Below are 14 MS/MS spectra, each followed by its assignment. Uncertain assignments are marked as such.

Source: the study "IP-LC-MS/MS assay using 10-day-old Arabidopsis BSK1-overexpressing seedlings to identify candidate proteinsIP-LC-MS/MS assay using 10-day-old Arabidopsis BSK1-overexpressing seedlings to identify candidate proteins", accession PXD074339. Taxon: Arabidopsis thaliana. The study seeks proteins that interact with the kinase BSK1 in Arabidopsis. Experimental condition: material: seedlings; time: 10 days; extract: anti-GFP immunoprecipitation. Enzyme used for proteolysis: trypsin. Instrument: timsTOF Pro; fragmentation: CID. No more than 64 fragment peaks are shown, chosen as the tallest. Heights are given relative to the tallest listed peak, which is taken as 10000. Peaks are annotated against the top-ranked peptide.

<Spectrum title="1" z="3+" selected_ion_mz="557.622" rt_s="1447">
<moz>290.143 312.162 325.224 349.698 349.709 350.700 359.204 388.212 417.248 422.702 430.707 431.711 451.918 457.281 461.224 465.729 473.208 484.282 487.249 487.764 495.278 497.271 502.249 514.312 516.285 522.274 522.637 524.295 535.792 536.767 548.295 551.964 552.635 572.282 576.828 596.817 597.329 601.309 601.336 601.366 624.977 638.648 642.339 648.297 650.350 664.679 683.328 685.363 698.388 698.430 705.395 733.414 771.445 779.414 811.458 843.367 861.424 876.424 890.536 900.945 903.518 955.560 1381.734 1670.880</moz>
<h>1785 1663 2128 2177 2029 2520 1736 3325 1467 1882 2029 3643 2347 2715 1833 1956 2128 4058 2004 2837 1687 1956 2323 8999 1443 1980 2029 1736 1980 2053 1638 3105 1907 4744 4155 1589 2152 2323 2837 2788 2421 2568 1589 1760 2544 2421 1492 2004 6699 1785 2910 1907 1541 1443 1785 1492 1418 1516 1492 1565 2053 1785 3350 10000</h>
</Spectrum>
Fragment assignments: y6^2 at 349.698; b3 at 388.212; y3 at 417.248; b7^2 at 430.707; b8^2 at 487.249; y4-17 at 497.271; b4 at 502.249; y4 at 514.312; y5 at 601.336; y11^2 at 642.339; y6 at 698.388; b7-17 at 843.367; precursor at 1670.880
Peptide call: C[Carbamidomethyl]KVNN[Deamidated]KDLPSPIER (0.75); C[Carbamidomethyl]KVN[Deamidated]NKDLPSPIER (0.05); another sequence or form (0.20)
These differ only in where the modification sits.

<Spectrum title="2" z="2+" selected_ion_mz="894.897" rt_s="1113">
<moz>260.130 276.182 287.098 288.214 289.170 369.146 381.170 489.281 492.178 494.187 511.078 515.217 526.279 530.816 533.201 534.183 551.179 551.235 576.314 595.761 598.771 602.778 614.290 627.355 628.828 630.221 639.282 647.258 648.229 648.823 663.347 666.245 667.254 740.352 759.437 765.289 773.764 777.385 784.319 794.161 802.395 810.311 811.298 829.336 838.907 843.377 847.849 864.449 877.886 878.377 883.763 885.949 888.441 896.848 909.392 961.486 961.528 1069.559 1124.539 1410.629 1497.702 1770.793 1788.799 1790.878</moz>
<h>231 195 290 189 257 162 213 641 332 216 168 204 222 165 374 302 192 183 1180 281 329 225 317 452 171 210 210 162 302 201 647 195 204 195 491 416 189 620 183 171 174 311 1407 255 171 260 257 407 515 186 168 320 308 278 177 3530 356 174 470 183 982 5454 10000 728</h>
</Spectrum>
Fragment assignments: internal N[Deamidated]GN at 287.098; y4 at 489.281; b4 at 494.187; b5-18 at 533.201; b5-17 at 534.183; y5 at 576.314; b6-17 at 648.229; y6 at 663.347; y7 at 777.385; b7-18 at 810.311; b7-17 at 811.298; y9 at 961.486; y10 at 1124.539; y13 at 1410.629
Peptide call: QYSN[Deamidated]GNYPSNSSSLNR (0.98)

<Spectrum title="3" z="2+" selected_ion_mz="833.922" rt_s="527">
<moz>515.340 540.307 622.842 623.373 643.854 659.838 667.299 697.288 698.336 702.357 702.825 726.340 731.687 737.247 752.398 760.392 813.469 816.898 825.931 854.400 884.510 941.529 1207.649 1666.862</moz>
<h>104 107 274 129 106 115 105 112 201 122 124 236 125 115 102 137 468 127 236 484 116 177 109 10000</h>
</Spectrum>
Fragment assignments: b6 at 726.340; y12^2 at 760.392; y6 at 813.469; b7 at 854.400; y7 at 941.529; precursor at 1666.862
Peptide call: FQGQQHQPE[Carbamidomethyl]QVRK (0.30); FQGQQHQPEQVRK[Carbamidomethyl] (0.05); another sequence or form (0.65)
These differ only in where the modification sits.

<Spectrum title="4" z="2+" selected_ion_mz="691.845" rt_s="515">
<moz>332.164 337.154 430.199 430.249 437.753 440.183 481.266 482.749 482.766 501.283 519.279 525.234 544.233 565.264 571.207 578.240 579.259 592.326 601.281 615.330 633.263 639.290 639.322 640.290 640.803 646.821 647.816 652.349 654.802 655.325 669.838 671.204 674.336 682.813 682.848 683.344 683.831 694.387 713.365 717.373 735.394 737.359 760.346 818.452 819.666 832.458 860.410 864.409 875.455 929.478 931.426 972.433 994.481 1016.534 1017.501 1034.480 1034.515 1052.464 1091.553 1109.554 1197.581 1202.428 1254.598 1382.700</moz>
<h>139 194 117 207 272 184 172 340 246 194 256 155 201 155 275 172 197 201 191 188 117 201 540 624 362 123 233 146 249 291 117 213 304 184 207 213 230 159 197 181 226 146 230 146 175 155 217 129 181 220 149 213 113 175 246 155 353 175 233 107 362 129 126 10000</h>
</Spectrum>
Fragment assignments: b2-17 at 332.164; y4 at 519.279; b4 at 565.264; precursor-18^2 at 682.848; precursor-17^2 at 683.344; b7 at 864.409; y9 at 1034.515; y10 at 1197.581
Peptide call: K[Carbamidomethyl]YSEGLEEDKK (0.20); KYSEGLE[Carbamidomethyl]EDKK (0.05); [Carbamidomethyl]-KYSEGLEEDKK (0.05); another sequence or form (0.70)
These differ only in where the modification sits.

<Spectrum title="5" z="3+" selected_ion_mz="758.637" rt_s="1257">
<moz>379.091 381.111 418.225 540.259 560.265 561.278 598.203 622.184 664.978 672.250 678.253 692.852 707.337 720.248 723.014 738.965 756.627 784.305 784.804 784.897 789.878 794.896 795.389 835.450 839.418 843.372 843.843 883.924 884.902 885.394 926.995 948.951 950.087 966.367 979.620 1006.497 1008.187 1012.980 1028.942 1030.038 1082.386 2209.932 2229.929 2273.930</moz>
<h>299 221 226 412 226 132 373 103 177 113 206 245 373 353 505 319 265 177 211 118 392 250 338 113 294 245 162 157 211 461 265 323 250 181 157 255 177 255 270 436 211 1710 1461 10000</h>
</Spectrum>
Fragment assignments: y6^2 at 418.225; y8^2 at 540.259; y4 at 560.265; b9^2 at 598.203; y5 at 707.337; b11^2 at 720.248; b12^2 at 784.305; b12^2 isotope at 784.804; y16^2 at 1028.942; precursor at 2273.930
Peptide call: [Carbamidomethyl]-C[Carbamidomethyl]C[Carbamidomethyl]EDGMRDNPM[Oxidation]KFPC[Carbamidomethyl]QR (0.30); another sequence or form (0.70)

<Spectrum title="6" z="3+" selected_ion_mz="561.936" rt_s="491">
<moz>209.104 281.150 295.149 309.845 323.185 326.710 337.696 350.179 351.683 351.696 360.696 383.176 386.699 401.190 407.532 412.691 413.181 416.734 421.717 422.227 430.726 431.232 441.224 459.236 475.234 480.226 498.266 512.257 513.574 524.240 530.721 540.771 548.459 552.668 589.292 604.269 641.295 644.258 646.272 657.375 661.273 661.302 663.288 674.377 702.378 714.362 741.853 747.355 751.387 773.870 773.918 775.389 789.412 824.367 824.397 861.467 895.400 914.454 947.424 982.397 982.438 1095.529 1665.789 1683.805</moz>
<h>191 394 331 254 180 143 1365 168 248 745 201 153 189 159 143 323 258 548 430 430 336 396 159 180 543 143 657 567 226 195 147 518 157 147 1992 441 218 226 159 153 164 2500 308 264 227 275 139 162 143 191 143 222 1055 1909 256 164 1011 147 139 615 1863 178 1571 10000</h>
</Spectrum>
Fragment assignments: b4^2 at 295.149; b2 at 323.185; b5^2 at 351.683; b6-17^2 at 386.699; y3-17 at 401.190; y7^2 at 412.691; b7-18^2 at 421.717; b7^2 at 430.726; y4 at 475.234; b8^2 at 512.257; b9^2 at 540.771; b4 at 589.292; y5 at 604.269; y6-17 at 644.258; y6 at 661.302; a5 at 674.377; b5 at 702.378; y13^2 at 773.870; b6 at 789.412; y7 at 824.367; y8 at 895.400; y9 at 982.438; y10 at 1095.529; precursor at 1683.805
Peptide call: HK[Carbamidomethyl]EHISAYGEGNER (0.50); [Carbamidomethyl]-HKEHISAYGEGNER (0.10); H[Carbamidomethyl]KEHISAYGEGNER (0.05); HKEH[Carbamidomethyl]ISAYGEGNER (0.05); another sequence or form (0.30)
These differ only in where the modification sits.

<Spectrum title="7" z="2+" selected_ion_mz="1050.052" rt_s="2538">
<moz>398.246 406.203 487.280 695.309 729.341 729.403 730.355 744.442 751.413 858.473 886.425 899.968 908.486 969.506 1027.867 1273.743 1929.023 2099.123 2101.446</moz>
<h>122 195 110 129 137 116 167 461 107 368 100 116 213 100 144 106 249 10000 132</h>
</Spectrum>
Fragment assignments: b3 at 398.246; b6 at 729.341; y8 at 858.473; y18 at 1929.023
Peptide call: [Carbamidomethyl]-IINSDEVQSVVNPIKDGSK (0.35); another sequence or form (0.65)

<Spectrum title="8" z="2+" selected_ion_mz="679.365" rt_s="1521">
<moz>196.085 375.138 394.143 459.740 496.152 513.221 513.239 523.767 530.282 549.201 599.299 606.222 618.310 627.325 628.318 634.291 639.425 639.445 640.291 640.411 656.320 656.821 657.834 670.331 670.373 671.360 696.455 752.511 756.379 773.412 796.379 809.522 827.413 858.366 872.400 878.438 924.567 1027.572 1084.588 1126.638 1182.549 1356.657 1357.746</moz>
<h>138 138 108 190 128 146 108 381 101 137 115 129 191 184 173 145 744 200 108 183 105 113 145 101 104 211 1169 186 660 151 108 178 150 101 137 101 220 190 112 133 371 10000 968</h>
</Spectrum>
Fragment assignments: b5 at 606.222; y6 at 639.425; y7 at 752.511; y9 at 1027.572; y10 at 1126.638
Peptide call: [Carbamidomethyl]-SSVC[Carbamidomethyl]DIPPKGLK (0.35); another sequence or form (0.65)

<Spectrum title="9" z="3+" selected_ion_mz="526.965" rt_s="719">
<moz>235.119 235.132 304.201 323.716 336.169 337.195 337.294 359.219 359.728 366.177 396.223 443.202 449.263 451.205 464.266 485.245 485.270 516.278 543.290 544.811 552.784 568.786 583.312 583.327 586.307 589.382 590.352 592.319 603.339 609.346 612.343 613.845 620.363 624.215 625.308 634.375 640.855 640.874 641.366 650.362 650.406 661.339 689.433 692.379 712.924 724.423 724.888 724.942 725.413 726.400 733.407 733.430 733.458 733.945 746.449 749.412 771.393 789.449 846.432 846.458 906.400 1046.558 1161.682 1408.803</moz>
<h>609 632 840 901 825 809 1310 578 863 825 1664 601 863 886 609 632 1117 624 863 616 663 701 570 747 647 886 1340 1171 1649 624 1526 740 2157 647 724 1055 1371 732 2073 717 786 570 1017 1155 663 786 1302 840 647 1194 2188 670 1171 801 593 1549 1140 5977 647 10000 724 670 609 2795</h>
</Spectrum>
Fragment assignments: internal PHT at 336.169; y8-18^2 at 464.266; y10-18^2 at 583.312; y5 at 589.382; y10^2 at 592.319; b6 at 634.375; y11^2 at 640.855; y13-17^2 at 724.888; y13^2 at 733.407; b7 at 733.430; y6 at 749.412; y7 at 846.458; y9 at 1046.558; y12 at 1408.803
Peptide call: IGKPHTVPC[Carbamidomethyl]K[Carbamidomethyl]VTGK (0.55); IGKPHTVPC[Carbamidomethyl]KVTGK[Carbamidomethyl] (0.10); another sequence or form (0.35)
These differ only in where the modification sits.

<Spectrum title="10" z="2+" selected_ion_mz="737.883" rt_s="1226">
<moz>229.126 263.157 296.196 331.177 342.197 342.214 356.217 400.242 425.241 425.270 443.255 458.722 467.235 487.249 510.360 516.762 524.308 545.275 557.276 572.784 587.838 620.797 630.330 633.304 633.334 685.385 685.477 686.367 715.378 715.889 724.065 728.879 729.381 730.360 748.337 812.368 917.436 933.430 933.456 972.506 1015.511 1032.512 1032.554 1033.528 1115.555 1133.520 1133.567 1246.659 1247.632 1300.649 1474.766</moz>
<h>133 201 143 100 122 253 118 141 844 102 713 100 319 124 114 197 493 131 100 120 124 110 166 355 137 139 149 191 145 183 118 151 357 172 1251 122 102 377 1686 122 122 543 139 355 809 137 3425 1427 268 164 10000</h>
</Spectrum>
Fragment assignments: b3 at 342.197; b4-18 at 425.241; b4 at 443.255; y7-17^2 at 458.722; y7^2 at 467.235; y8^2 at 516.762; b5-18 at 524.308; y5 at 633.304; precursor-18^2 at 728.879; precursor-17^2 at 729.381; y6 at 748.337; y7 at 933.430; y8 at 1032.512; y9-18 at 1115.555; y9 at 1133.567; y10 at 1246.659; b11 at 1300.649; precursor at 1474.766
Peptide call: DIITVK[Carbamidomethyl]DEQNSR (0.75); another sequence or form (0.25)

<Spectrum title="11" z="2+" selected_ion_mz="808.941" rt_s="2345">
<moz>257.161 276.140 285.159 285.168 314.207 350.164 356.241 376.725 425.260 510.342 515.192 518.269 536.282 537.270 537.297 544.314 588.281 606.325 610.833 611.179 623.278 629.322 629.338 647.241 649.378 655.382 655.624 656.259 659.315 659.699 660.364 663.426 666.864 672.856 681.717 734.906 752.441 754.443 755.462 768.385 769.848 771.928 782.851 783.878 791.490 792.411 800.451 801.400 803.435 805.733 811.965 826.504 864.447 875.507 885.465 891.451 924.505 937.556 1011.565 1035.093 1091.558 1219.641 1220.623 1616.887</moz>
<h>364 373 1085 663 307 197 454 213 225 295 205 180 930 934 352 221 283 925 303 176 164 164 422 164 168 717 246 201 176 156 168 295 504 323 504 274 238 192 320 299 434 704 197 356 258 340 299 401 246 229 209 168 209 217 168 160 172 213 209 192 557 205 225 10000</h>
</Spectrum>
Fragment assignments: a2 at 257.161; b2 at 285.159; y4-18 at 518.269; y4 at 536.282; y10-18^2 at 537.270; b5 at 655.382; y12^2 at 666.864; b6 at 754.443; y10 at 1091.558; y11 at 1219.641
Peptide call: [Carbamidomethyl]-NLIKEVAGQAPYEK (0.35); another sequence or form (0.65)

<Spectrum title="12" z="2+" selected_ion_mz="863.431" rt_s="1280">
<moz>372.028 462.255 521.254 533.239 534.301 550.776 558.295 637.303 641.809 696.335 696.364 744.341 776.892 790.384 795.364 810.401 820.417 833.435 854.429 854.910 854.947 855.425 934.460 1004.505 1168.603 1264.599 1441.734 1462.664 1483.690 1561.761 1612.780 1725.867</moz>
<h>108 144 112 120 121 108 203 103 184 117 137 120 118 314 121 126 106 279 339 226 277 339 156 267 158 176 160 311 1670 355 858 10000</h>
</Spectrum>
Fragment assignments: y4 at 462.255; b5 at 558.295; y11^2 at 641.809; y6 at 696.364; b14^2 at 790.384; y7 at 833.435; precursor-18^2 at 854.429; precursor-17^2 at 854.910; y8 at 934.460; b11 at 1264.599; b13-18 at 1462.664; b14-18 at 1561.761; y14 at 1612.780; precursor at 1725.867
Peptide call: LKSN[Deamidated]NYATHYAESVK (0.25); another sequence or form (0.75)

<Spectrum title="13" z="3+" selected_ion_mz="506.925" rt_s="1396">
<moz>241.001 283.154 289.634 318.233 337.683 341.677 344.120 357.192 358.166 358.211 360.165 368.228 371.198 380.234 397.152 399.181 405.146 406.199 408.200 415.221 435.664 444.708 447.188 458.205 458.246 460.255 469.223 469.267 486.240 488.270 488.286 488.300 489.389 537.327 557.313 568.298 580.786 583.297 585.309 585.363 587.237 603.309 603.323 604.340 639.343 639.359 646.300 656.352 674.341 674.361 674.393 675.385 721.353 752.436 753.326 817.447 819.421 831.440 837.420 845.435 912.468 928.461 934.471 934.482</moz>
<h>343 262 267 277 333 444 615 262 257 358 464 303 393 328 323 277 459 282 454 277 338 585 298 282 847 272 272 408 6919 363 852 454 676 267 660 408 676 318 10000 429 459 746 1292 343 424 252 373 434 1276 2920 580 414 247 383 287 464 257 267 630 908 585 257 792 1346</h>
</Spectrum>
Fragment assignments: y7^2 at 337.683; b6^2 at 341.677; b3 at 357.192; internal EEV at 358.166; internal PYAN[Deamidated] at 447.188; b4 at 486.240; y5 at 488.286; a5 at 557.313; b5 at 585.309; y6 at 603.309; y12^2 at 646.300; y7 at 674.341; y8 at 837.420; b7 at 845.435; y9 at 934.471
Peptide call: AREEVPYAN[Deamidated]GNGLK (0.95)
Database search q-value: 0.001

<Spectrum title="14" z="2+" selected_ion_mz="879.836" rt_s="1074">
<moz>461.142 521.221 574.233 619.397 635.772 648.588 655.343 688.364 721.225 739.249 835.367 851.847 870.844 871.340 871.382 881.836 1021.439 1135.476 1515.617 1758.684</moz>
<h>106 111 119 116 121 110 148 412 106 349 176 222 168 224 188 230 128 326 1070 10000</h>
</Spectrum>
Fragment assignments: b5 at 461.142; y6 at 688.364; b7-18 at 721.225; b7 at 739.249; precursor-18^2 at 870.844; precursor-18^2 isotope at 871.340; y10 at 1135.476
Peptide call: GGEGC[Carbamidomethyl]YN[Deamidated]C[Carbamidomethyl]GDTGHFAR (0.65); another sequence or form (0.35)